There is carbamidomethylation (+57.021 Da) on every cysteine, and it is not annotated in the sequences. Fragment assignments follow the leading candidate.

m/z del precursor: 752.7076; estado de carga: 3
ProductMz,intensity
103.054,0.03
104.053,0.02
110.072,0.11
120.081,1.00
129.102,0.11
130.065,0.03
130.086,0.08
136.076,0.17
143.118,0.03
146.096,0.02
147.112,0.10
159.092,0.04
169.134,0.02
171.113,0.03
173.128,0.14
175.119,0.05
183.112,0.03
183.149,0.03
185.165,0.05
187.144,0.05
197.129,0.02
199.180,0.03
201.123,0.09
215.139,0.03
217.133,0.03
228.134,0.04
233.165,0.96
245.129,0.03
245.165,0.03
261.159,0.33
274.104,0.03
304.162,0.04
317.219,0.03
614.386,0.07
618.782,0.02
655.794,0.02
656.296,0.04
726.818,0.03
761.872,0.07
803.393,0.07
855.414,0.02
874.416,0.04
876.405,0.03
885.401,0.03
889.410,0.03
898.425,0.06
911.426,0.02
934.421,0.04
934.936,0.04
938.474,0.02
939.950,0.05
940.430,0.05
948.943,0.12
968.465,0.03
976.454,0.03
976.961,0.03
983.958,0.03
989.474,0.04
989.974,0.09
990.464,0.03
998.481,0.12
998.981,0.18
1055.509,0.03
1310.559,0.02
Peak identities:
m/z 110.072: imm. H
m/z 120.081: imm. F
m/z 129.102: y1-H2O
m/z 130.086: y1-NH3
m/z 143.118: LG-CO internal
m/z 147.112: y1
m/z 169.134: VP-CO internal
m/z 171.113: LG internal
m/z 173.128: VT-CO internal
m/z 183.112: VT-H2O internal
m/z 197.129: VP internal
m/z 201.123: VT internal
m/z 233.165: a2
m/z 261.159: b2
m/z 274.104: SAD internal
m/z 317.219: y3
m/z 614.386: y6
m/z 618.782: b11²⁺
m/z 655.794: y11²⁺
m/z 761.872: y13²⁺
m/z 889.410: y16-H2O²⁺
m/z 898.425: y16²⁺
m/z 939.950: y17-H2O²⁺
m/z 940.430: y17-NH3²⁺
m/z 948.943: y17²⁺
m/z 989.474: y18-H2O²⁺
m/z 989.974: b18-H2O²⁺
m/z 998.481: y18²⁺
m/z 998.981: b18²⁺
m/z 1055.509: b19²⁺
Best candidate: FIVTSADVIHDFCVPSLGLK + a potassium ion in place of a proton (+37.956 Da) (site open) (90%)
Precursor neutral mass: 2255.101 Da

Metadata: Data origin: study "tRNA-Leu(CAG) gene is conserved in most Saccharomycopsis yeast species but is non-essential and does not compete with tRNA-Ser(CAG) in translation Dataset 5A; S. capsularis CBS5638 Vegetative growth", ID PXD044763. Species: Saccharomycopsis capsularis. Cells scraped from YPD agar; Preomics iST lysis, LysC/trypsin digestion, with or without iST column fractionation; C18 nanoLC (60 or 180 min gradient) on Q Exactive, data-dependent top-12 HCD. Conditions of this sample: strain: CBS5638; material: cells; time: 3 days (vegetative growth); medium: YPD agar. Proteins were digested with trypsin. Measured on Q Exactive (HCD).